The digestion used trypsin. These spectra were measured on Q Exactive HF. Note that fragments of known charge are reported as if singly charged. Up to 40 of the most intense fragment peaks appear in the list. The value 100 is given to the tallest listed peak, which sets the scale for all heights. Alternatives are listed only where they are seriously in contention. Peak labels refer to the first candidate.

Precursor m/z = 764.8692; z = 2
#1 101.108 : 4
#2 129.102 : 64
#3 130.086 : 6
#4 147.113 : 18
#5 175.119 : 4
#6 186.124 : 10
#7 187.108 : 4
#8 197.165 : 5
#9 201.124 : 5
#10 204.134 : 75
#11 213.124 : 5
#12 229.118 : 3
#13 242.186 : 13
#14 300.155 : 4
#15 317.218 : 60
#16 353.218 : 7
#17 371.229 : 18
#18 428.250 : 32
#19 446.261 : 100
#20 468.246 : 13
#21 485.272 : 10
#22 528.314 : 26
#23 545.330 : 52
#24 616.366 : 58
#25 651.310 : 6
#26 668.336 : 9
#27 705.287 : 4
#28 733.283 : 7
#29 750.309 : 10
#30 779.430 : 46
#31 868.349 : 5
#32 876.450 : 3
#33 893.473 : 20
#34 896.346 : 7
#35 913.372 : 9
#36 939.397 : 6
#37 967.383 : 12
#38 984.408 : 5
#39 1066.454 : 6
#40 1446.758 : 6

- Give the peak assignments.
  147.113: y1, 204.134: y2, 317.218: y3, 446.261: y4, 545.330: y5, 616.366: y6, 779.430: y7, 893.473: y8, 242.186: b2, 371.229: b3, 485.272: b4, 750.309: b6, 913.372: b7, 984.408: b8, 129.102: y1-H2O, 130.086: y1-NH3, 186.124: y2-H2O, 187.108: y2-NH3, 428.250: y4-H2O, 876.450: y8-NH3, 353.218: b3-H2O, 468.246: b4-NH3, 733.283: b6-NH3, 896.346: b7-NH3, 967.383: b8-NH3, 1066.454: b9-NH3, 101.108: a1, 201.124: VE-CO internal, 229.118: VE internal, 300.155: AVE internal

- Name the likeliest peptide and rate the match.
  KLENC[Trioxidation]NYAVELGK
Probability correct: 0.85
Other possibilities: KIENC[Trioxidation]NYAVELGK (0.05)
The I/L forms fit the peaks equally well.